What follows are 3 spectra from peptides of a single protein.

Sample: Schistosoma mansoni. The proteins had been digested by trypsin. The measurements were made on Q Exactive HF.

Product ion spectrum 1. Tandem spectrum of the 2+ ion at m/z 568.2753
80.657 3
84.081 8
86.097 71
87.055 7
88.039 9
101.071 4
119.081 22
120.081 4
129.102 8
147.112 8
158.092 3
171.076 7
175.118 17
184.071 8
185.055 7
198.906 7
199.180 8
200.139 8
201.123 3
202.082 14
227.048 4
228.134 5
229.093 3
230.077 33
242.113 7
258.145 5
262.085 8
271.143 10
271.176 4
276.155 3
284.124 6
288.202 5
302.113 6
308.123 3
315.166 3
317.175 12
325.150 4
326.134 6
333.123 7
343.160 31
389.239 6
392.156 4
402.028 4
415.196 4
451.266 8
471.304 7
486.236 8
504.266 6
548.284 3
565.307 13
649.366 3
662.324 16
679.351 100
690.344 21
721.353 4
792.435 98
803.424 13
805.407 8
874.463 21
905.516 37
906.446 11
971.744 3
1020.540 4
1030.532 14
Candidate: TC[Carbamidomethyl]ALWDIEK
How sure: almost certain
Peak identities: Imm-L/I at 86.097 | y5+ at 690.344 | y7+ at 874.463 | y6+ at 803.424 | Imm-D at 88.039 | int(ALWD) at 486.236 | Imm-K-NH3 at 84.081 | b2+ at 262.085 | y1-H2O+ at 129.102 | y1+ at 147.112 | b3+ at 333.123 | y4+ at 504.266 | y3+ at 389.239 | y2-H2O+ at 258.145 | int(LWD) at 415.196 | y2+ at 276.155
Likely co-fragmented peptide: NDLINNYLR, charge 2, m/z 567.80; its peaks: y1+ at 175.118 | b2+ at 230.077 | y2+ at 288.202 | b3+ at 343.160 | y3+ at 451.266 | y4+ at 565.307 | y5+ at 679.351 | y6+ at 792.435 | y7+ at 905.516 | y8+ at 1020.540

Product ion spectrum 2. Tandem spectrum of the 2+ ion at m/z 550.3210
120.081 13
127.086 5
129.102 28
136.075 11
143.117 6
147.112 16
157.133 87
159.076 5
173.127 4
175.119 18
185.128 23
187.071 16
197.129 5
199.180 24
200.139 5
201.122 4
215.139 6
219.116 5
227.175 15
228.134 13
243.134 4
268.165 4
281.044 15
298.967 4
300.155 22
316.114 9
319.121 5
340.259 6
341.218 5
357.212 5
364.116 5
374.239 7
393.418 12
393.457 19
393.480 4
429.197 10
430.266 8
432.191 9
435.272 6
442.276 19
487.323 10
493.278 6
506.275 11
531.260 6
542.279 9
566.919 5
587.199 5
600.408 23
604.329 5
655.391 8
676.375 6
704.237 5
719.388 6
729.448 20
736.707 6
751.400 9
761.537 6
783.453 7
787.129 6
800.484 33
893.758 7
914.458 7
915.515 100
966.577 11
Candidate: ALDAEILNLK
How sure: almost certain
Peak identities: y8+ at 915.515 | a2+ at 157.133 | y7+ at 800.484 | y1-H2O+ at 129.102 | int(IL-CO) at 199.180 | y5+ at 600.408 | b2+ at 185.128 | b3+ at 300.155 | y6+ at 729.448 | y1+ at 147.112 | int(DA) at 187.071 | int(IL) at 227.175 | int(LN) at 228.134 | y4+ at 487.323 | int(LDAE) at 429.197 | int(DAE) at 316.114 | y3+ at 374.239 | y7-NH3+ at 783.453 | int(EI-CO) at 215.139 | int(DA-CO) at 159.076 | y3-NH3+ at 357.212 | int(LN-CO) at 200.139 | int(ILN) at 341.218 | int(EI) at 243.134
Likely co-fragmented peptide: M[Oxidation]VNAVATVQNVIM[Oxidation]AR, charge 3, m/z 550.29; its peaks: y1+ at 175.119 | b4+ at 432.191 | y4+ at 506.275 | b5+ at 531.260 | y6+ at 719.388

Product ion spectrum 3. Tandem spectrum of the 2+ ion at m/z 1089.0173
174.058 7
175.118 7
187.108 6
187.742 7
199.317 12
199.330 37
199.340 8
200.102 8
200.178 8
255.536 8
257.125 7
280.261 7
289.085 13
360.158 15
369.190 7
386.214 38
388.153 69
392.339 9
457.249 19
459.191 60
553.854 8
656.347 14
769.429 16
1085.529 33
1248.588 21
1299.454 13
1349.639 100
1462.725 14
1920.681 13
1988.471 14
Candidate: [Acetyl]-MDVAQQITYNSDLAQAPNR
How sure: almost certain
Peak identities: y12+ at 1349.639 | b3+ at 388.153 | b4+ at 459.191 | y3+ at 386.214 | y10+ at 1085.529 | y11+ at 1248.588 | y4+ at 457.249 | y7+ at 769.429 | a3+ at 360.158 | y6+ at 656.347 | y13+ at 1462.725 | b2+ at 289.085 | int(AQ) at 200.102 | y3-NH3+ at 369.190 | b1+ at 174.058 | int(QQ) at 257.125 | y1+ at 175.118

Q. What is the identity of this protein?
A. Putative guanine nucleotide-binding protein beta 1, 4 (G protein beta1, 4) (G4VTR5).

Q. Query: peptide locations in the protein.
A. MDVAQQITYNSDLAQAPNR (1-19), ALDAEILNLK (38-47), TCALWDIEK (197-205).

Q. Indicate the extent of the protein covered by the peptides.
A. They cover 38 of 376 residues (10%).